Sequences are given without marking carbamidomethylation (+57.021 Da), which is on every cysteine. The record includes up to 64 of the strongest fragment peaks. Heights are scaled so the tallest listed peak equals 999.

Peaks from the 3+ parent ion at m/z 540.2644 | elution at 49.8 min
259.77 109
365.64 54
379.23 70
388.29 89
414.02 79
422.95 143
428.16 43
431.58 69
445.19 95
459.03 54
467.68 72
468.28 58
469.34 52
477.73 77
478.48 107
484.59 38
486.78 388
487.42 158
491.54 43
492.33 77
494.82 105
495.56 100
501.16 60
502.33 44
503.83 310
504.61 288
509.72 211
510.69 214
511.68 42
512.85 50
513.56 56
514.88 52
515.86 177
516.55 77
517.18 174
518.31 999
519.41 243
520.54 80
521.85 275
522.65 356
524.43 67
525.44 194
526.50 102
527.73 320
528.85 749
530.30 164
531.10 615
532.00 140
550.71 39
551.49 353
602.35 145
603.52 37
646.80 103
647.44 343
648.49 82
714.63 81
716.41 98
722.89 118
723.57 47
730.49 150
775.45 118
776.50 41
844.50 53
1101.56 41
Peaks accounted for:
501.16	y4
730.49	y6 +TQ
459.03	y8^2 +GE
517.18	b4
445.19	b8^2
495.56	b9^2 +T
478.48	y9-18^2
551.49	y10^2 or b10-17^2
First choice: CVEKEGGETQEKPK 0.20; or VSSVDANGNEIKIGDT 0.15
Precursor neutral mass: 1617.771 Da

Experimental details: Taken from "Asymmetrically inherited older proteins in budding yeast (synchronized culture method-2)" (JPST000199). The sample originates from Saccharomyces cerevisiae. The peptides result from digestion with trypsin. Recorded on LTQ Orbitrap. Fragment m/z values are accurate only to about 0.5.